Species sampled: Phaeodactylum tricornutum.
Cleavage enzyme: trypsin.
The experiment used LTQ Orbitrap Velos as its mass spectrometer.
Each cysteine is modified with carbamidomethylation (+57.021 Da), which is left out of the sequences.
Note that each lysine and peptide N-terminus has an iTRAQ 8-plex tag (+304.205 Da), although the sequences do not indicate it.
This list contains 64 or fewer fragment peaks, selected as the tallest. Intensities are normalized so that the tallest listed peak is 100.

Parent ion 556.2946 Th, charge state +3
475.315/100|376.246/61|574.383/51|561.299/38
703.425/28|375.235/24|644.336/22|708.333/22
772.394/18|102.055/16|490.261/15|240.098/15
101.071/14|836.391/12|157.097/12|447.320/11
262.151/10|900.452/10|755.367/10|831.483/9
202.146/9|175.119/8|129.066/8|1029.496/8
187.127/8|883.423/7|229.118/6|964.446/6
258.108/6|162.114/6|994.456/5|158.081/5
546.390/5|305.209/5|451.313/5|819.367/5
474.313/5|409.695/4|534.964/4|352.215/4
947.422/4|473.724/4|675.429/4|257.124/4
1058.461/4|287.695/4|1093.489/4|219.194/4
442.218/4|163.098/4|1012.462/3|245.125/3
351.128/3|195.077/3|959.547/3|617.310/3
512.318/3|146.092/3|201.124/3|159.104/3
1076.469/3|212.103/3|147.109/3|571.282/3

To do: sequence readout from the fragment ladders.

For precursor m/z 556.2946 and charge 3+: neutral mass 1665.862 Da.

From the C-terminus, the y series, with water plus one proton (19.018) as its origin:
y1 175.119: +156.101 = R
y2 262.151: +87.032 = S
y3 375.235: +113.084 = L/I
y4 490.261: +115.026 = D
y5 561.299: +71.038 = A
y6 708.333: +147.034 = M(+15.99)
y7 836.391: +128.058 = Q
y8 964.446: +128.055 = Q
y9 1093.489: +129.043 = E
Subtract the last y ion from the whole peptide (MH+): 573.38 = a gap, perhaps L/I + R, after taking off the terminal +304.21

Stepping through the b ions from the N-terminus, beginning from a proton (1.007):
b1 376.246: +375.239 = A with the terminal +304.21
b2 475.315: +99.069 = V
b3 574.383: +99.068 = V
b4 703.425: +129.042 = E
b5 831.483: +128.058 = Q
b6 959.547: +128.064 = Q

AVVEQQM[Oxidation]ADLSR is the matched peptide, and its calculated mass is 1665.866 Da. Note that the steps do not separate L from I.

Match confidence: 0.99
Identified fragments: [(475.315, "b(2)"), (376.246, "b(1)"), (574.383, "b(3)"), (561.299, "y(5)"), (703.425, "b(4)"), (375.235, "y(3)"), (644.336, "y(6)-CH4SO"), (708.333, "y(6)"), (772.394, "y(7)-CH4SO"), (102.055, "imm E"), (490.261, "y(4)"), (240.098, "internal EQ-H2O"), (101.071, "imm Q"), (836.391, "y(7)"), (447.320, "a(2)"), (262.151, "y(2)"), (900.452, "y(8)-CH4SO"), (831.483, "b(5)"), (175.119, "y(1)"), (1029.496, "y(9)-CH4SO"), (229.118, "internal VE"), (964.446, "y(8)"), (258.108, "internal EQ"), (546.390, "a(3)"), (819.367, "y(7)-NH3"), (409.695, "y(7)-H2O++"), (534.964, "prec-CH4SO+++"), (947.422, "y(8)-NH3"), (473.724, "y(8)-H2O++"), (675.429, "a(4)"), (257.124, "internal QQ"), (1093.489, "y(9)"), (245.125, "y(2)-NH3"), (959.547, "b(6)"), (201.124, "internal LS"), (1076.469, "y(9)-NH3")]